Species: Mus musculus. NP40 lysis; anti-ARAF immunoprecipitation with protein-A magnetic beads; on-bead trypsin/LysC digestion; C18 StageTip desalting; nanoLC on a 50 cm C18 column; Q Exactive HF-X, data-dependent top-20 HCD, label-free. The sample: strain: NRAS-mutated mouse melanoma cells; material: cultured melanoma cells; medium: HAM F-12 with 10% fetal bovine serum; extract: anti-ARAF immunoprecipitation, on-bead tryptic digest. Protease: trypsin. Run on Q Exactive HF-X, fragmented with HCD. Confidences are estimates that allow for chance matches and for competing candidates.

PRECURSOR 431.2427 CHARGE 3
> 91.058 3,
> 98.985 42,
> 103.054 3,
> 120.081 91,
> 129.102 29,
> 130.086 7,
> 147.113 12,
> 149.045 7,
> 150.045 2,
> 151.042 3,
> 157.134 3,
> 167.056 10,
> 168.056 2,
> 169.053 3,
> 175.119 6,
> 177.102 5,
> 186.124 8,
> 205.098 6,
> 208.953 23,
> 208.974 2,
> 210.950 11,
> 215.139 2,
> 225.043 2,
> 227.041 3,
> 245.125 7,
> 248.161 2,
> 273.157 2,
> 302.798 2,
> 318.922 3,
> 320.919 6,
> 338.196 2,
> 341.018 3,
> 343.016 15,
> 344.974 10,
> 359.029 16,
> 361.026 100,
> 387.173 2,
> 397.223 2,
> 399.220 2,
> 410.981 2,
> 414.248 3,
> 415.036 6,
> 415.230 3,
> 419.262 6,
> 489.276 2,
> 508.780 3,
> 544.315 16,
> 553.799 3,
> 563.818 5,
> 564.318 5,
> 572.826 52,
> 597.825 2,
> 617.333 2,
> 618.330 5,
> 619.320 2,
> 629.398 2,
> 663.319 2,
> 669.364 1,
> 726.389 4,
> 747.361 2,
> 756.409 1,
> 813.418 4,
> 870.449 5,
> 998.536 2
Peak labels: 147.113 = y1 +K, 419.262 = y4 +SGK, 629.398 = y6 +PL, 544.315 = y11++, 572.826 = y12++ +G, 205.098 = b2 +FG, 663.319 = b7, 129.102 = y1-H2O, 130.086 = y1-NH3, 563.818 = y12-H2O++, 564.318 = y12-NH3++, 177.102 = a2, 273.157 = int SGK, 120.081 = immonium F
Possible peptides:
1. FGGSRTGPLSGKK	90%
Mods: none | Chemical formula: C56H94N18O17 | Monoisotopic mass: 1290.7044 Da | Mass error: +1.4 ppm | Matched intensity: 40% | Backbone bonds with an ion: 5 of 12 | Precursor neutral mass: 1290.706 Da | Stretches of unproven order: G3-G7, P8-L9, S10-K12